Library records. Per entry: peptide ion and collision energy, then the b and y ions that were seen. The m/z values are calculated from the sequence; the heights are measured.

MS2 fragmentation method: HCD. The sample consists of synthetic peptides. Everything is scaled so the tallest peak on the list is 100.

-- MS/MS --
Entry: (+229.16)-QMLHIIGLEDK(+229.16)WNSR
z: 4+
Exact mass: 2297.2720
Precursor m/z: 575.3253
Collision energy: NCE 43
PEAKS
mass_to_charge 175.119 int 12 id y1
mass_to_charge 262.151 int 4 id y2
mass_to_charge 358.229 int 69 id b1
mass_to_charge 370.210 int 18 id b4(2+)
mass_to_charge 376.194 int 3 id y3
mass_to_charge 460.269 int 19 id y5(2+)
mass_to_charge 489.269 int 100 id b2
mass_to_charge 517.783 int 3 id y6(2+)
mass_to_charge 562.273 int 4 id y4
mass_to_charge 582.304 int 2 id y7(2+)
mass_to_charge 602.353 int 98 id b3
mass_to_charge 638.846 int 2 id y8(2+)
mass_to_charge 667.357 int 13 id y9(2+)
mass_to_charge 723.899 int 11 id y10(2+)
mass_to_charge 739.412 int 13 id b4
mass_to_charge 780.441 int 3 id y11(2+)
mass_to_charge 919.531 int 3 id y5
mass_to_charge 1034.558 int 2 id y6
mass_to_charge 1163.601 int 2 id y7
mass_to_charge 1333.706 int 2 id y9

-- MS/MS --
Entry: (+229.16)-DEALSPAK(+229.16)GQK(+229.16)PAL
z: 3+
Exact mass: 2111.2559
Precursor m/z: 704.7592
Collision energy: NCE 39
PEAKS
mass_to_charge 203.139 int 3 id y2
mass_to_charge 300.192 int 21 id y3
mass_to_charge 345.197 int 86 id b1
mass_to_charge 474.240 int 85 id b2
mass_to_charge 545.277 int 100 id b3
mass_to_charge 600.397 int 11 id y7(2+)
mass_to_charge 635.874 int 20 id b8(2+)
mass_to_charge 657.450 int 27 id y4
mass_to_charge 658.361 int 75 id b4
mass_to_charge 664.385 int 12 id b9(2+)
mass_to_charge 684.442 int 34 id y9(2+)
mass_to_charge 727.958 int 20 id y10(2+)
mass_to_charge 728.414 int 37 id b10(2+)
mass_to_charge 745.393 int 66 id b5
mass_to_charge 784.500 int 6 id y11(2+)
mass_to_charge 785.508 int 8 id y5
mass_to_charge 842.530 int 24 id y6
mass_to_charge 884.540 int 10 id y13(2+)
mass_to_charge 913.483 int 14 id b7
mass_to_charge 1270.741 int 5 id b8
mass_to_charge 1367.877 int 8 id y9
mass_to_charge 1454.910 int 3 id y10

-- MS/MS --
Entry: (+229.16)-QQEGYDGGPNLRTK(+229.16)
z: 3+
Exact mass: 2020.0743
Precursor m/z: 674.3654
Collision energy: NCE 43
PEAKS
mass_to_charge 358.229 int 67 id b1
mass_to_charge 373.758 int 6 id y4(2+)
mass_to_charge 376.276 int 37 id y1
mass_to_charge 477.323 int 56 id y2
mass_to_charge 479.306 int 8 id y6(2+)
mass_to_charge 486.287 int 38 id b2
mass_to_charge 507.816 int 6 id y7(2+)
mass_to_charge 536.327 int 100 id y8(2+)
mass_to_charge 593.841 int 3 id y9(2+)
mass_to_charge 615.330 int 26 id b3
mass_to_charge 633.424 int 3 id y3
mass_to_charge 672.351 int 33 id b4
mass_to_charge 703.883 int 13 id y11(2+)
mass_to_charge 746.509 int 3 id y4
mass_to_charge 768.404 int 4 id y12(2+)
mass_to_charge 823.410 int 2 id b13(2+)
mass_to_charge 832.434 int 8 id y13(2+)
mass_to_charge 835.415 int 10 id b5
mass_to_charge 950.442 int 31 id b6
mass_to_charge 957.604 int 3 id y6
mass_to_charge 1007.463 int 8 id b7
mass_to_charge 1064.485 int 16 id b8
mass_to_charge 1071.647 int 18 id y8
mass_to_charge 1186.674 int 5 id y9
mass_to_charge 1275.580 int 2 id b10
mass_to_charge 1406.759 int 4 id y11

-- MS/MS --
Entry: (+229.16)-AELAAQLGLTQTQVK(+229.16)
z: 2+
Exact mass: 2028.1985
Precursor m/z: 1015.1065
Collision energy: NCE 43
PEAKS
mass_to_charge 301.207 int 40 id b1
mass_to_charge 376.276 int 48 id y1
mass_to_charge 430.250 int 100 id b2
mass_to_charge 475.344 int 19 id y2
mass_to_charge 543.334 int 52 id b3
mass_to_charge 603.403 int 10 id y3
mass_to_charge 614.371 int 57 id b4
mass_to_charge 685.408 int 31 id b5
mass_to_charge 704.450 int 12 id y4
mass_to_charge 813.467 int 26 id b6
mass_to_charge 832.509 int 3 id y5
mass_to_charge 926.551 int 6 id b7
mass_to_charge 933.557 int 4 id y6
mass_to_charge 983.572 int 7 id b8
mass_to_charge 1096.656 int 2 id b9
mass_to_charge 1103.662 int 3 id y8
mass_to_charge 1216.746 int 1 id y9

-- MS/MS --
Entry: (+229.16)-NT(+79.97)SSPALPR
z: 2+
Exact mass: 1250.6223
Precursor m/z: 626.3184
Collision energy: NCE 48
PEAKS
mass_to_charge 175.119 int 100 id y1
mass_to_charge 272.172 int 88 id y2
mass_to_charge 344.213 int 61 id b1
mass_to_charge 385.256 int 13 id y3
mass_to_charge 456.293 int 4 id y4
mass_to_charge 525.227 int 6 id b2
mass_to_charge 553.346 int 46 id y5
mass_to_charge 612.259 int 3 id b3
mass_to_charge 640.378 int 13 id y6
mass_to_charge 699.291 int 5 id b4
mass_to_charge 727.410 int 25 id y7

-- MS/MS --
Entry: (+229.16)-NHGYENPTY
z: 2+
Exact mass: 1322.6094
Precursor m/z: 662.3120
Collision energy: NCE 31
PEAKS
mass_to_charge 182.081 int 2 id y1
mass_to_charge 283.129 int 12 id y2
mass_to_charge 344.213 int 7 id b1
mass_to_charge 351.182 int 12 id b4(2+)
mass_to_charge 380.182 int 38 id y3
mass_to_charge 415.703 int 22 id b5(2+)
mass_to_charge 472.725 int 100 id b6(2+)
mass_to_charge 481.272 int 17 id b2
mass_to_charge 494.225 int 3 id y4
mass_to_charge 521.251 int 23 id b7(2+)
mass_to_charge 538.294 int 19 id b3
mass_to_charge 571.775 int 6 id b8(2+)
mass_to_charge 701.357 int 18 id b4
mass_to_charge 830.399 int 27 id b5
mass_to_charge 944.442 int 74 id b6

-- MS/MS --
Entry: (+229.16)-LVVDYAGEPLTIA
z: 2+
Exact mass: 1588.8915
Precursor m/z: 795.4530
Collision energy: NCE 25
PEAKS
mass_to_charge 203.139 int 4 id y2
mass_to_charge 304.187 int 5 id y3
mass_to_charge 343.254 int 1 id b1
mass_to_charge 442.323 int 1 id b2
mass_to_charge 514.324 int 18 id y5
mass_to_charge 541.391 int 2 id b3
mass_to_charge 656.418 int 5 id b4
mass_to_charge 819.481 int 7 id b5
mass_to_charge 890.518 int 14 id b6
mass_to_charge 947.540 int 6 id b7
mass_to_charge 1076.583 int 100 id b8
mass_to_charge 1286.719 int 7 id b10
mass_to_charge 1387.767 int 4 id b11

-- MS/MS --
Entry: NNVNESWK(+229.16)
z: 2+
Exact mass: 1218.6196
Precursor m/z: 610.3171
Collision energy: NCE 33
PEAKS
mass_to_charge 229.093 int 93 id b2
mass_to_charge 328.162 int 44 id b3
mass_to_charge 376.276 int 81 id y1
mass_to_charge 562.355 int 59 id y2
mass_to_charge 571.247 int 8 id b5
mass_to_charge 649.387 int 68 id y3
mass_to_charge 778.430 int 33 id y4
mass_to_charge 892.473 int 100 id y5
mass_to_charge 991.541 int 21 id y6

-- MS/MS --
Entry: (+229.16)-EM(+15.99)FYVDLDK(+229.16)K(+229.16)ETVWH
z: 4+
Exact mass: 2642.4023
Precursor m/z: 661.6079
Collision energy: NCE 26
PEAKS
mass_to_charge 156.077 int 100 id y1
mass_to_charge 342.156 int 31 id y2
mass_to_charge 441.224 int 3 id y3
mass_to_charge 462.615 int 24 id y7(3+)
mass_to_charge 506.248 int 3 id b2
mass_to_charge 538.652 int 45 id y9(3+)
mass_to_charge 576.994 int 3 id y10(3+)
mass_to_charge 653.317 int 17 id b3
mass_to_charge 658.372 int 14 id b10(3+)
mass_to_charge 701.386 int 7 id b11(3+)
mass_to_charge 735.069 int 10 id b12(3+)
mass_to_charge 750.932 int 3 id y8(2+)
mass_to_charge 768.092 int 62 id b13(3+)
mass_to_charge 807.474 int 3 id y9(2+)
mass_to_charge 816.380 int 7 id b4
mass_to_charge 830.118 int 83 id b14(3+)
mass_to_charge 864.988 int 14 id y10(2+)
mass_to_charge 914.522 int 7 id y11(2+)
mass_to_charge 1030.475 int 7 id b6
mass_to_charge 1258.586 int 3 id b8

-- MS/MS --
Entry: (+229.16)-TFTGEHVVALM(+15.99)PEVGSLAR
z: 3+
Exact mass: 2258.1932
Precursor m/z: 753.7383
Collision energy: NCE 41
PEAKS
mass_to_charge 175.119 int 16 id y1
mass_to_charge 246.156 int 2 id y2
mass_to_charge 331.218 int 6 id b1
mass_to_charge 359.240 int 2 id y3
mass_to_charge 446.272 int 1 id y4
mass_to_charge 451.732 int 89 id b6(2+)
mass_to_charge 478.286 int 6 id b2
mass_to_charge 501.266 int 19 id b7(2+)
mass_to_charge 503.294 int 6 id y5
mass_to_charge 550.801 int 7 id b8(2+)
mass_to_charge 579.334 int 9 id b3
mass_to_charge 586.319 int 6 id b9(2+)
mass_to_charge 602.362 int 14 id y6
mass_to_charge 636.355 int 17 id b4
mass_to_charge 731.405 int 4 id y7
mass_to_charge 765.398 int 100 id b5
mass_to_charge 812.430 int 2 id y15(2+)
mass_to_charge 828.457 int 32 id y8
mass_to_charge 902.457 int 10 id b6
mass_to_charge 975.493 int 1 id y9
mass_to_charge 1001.525 int 2 id b7
mass_to_charge 1100.594 int 1 id b8

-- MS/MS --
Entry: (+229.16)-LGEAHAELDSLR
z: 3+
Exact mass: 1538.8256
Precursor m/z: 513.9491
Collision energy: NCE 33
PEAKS
mass_to_charge 175.119 int 16 id y1
mass_to_charge 288.203 int 2 id y2
mass_to_charge 343.254 int 5 id b1
mass_to_charge 369.211 int 80 id b5(2+)
mass_to_charge 375.235 int 29 id y3
mass_to_charge 400.276 int 4 id b2
mass_to_charge 404.729 int 27 id b6(2+)
mass_to_charge 469.251 int 29 id b7(2+)
mass_to_charge 470.746 int 18 id y8(2+)
mass_to_charge 490.262 int 17 id y4
mass_to_charge 506.265 int 12 id y9(2+)
mass_to_charge 525.793 int 6 id b8(2+)
mass_to_charge 529.318 int 51 id b3
mass_to_charge 583.306 int 17 id b9(2+)
mass_to_charge 599.297 int 4 id y11(2+)
mass_to_charge 600.355 int 100 id b4
mass_to_charge 603.346 int 29 id y5
mass_to_charge 626.822 int 7 id b10(2+)
mass_to_charge 732.389 int 53 id y6
mass_to_charge 737.414 int 5 id b5
mass_to_charge 803.426 int 85 id y7
mass_to_charge 940.485 int 3 id y8

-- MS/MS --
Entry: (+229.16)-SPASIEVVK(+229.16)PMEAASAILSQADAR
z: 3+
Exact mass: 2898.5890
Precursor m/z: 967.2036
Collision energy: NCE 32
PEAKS
mass_to_charge 175.119 int 10 id y1
mass_to_charge 246.156 int 58 id y2
mass_to_charge 317.202 int 35 id b1
mass_to_charge 361.183 int 2 id y3
mass_to_charge 432.220 int 1 id y4
mass_to_charge 485.292 int 3 id b3
mass_to_charge 560.279 int 1 id y5
mass_to_charge 572.324 int 5 id b4
mass_to_charge 647.311 int 6 id y6
mass_to_charge 685.426 int 100 id b9(2+)
mass_to_charge 733.953 int 2 id b10(2+)
mass_to_charge 760.395 int 6 id y7
mass_to_charge 765.883 int 2 id y15(2+)
mass_to_charge 799.473 int 6 id b11(2+)
mass_to_charge 814.451 int 12 id b6
mass_to_charge 863.994 int 16 id b12(2+)
mass_to_charge 873.479 int 7 id y8
mass_to_charge 899.513 int 9 id b13(2+)
mass_to_charge 913.519 int 10 id b7
mass_to_charge 935.031 int 14 id b14(2+)
mass_to_charge 944.516 int 20 id y9
mass_to_charge 978.547 int 7 id b15(2+)
mass_to_charge 994.046 int 7 id y17(2+)
mass_to_charge 1012.588 int 10 id b8
mass_to_charge 1014.066 int 11 id b16(2+)
mass_to_charge 1031.548 int 7 id y10
mass_to_charge 1043.580 int 12 id y18(2+)
mass_to_charge 1070.608 int 15 id b17(2+)
mass_to_charge 1102.585 int 7 id y11
mass_to_charge 1108.101 int 8 id y19(2+)
mass_to_charge 1127.150 int 9 id b18(2+)
mass_to_charge 1164.643 int 3 id y20(2+)
mass_to_charge 1170.666 int 3 id b19(2+)
mass_to_charge 1173.622 int 11 id y12
mass_to_charge 1208.159 int 4 id y21(2+)
mass_to_charge 1234.695 int 2 id b20(2+)
mass_to_charge 1243.678 int 2 id y22(2+)
mass_to_charge 1270.214 int 2 id b21(2+)
mass_to_charge 1292.204 int 30 id y23(2+)
mass_to_charge 1302.665 int 4 id y13
mass_to_charge 1327.727 int 28 id b22(2+)
mass_to_charge 1363.246 int 4 id b23(2+)
mass_to_charge 1369.846 int 4 id b9
mass_to_charge 1433.705 int 2 id y14
mass_to_charge 1530.758 int 36 id y15
mass_to_charge 1888.016 int 2 id y16

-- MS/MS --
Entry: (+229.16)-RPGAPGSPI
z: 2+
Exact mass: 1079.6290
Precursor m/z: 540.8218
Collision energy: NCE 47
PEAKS
mass_to_charge 132.102 int 2 id y1
mass_to_charge 229.155 int 100 id y2
mass_to_charge 306.195 int 6 id b4(2+)
mass_to_charge 316.187 int 4 id y3
mass_to_charge 354.721 int 7 id b5(2+)
mass_to_charge 383.232 int 9 id b6(2+)
mass_to_charge 386.271 int 27 id b1
mass_to_charge 426.748 int 4 id b7(2+)
mass_to_charge 470.261 int 3 id y5
mass_to_charge 475.274 int 3 id b8(2+)
mass_to_charge 540.346 int 5 id b3
mass_to_charge 611.383 int 8 id b4
mass_to_charge 695.372 int 2 id y8
mass_to_charge 708.435 int 3 id b5
mass_to_charge 765.457 int 8 id b6
mass_to_charge 852.489 int 5 id b7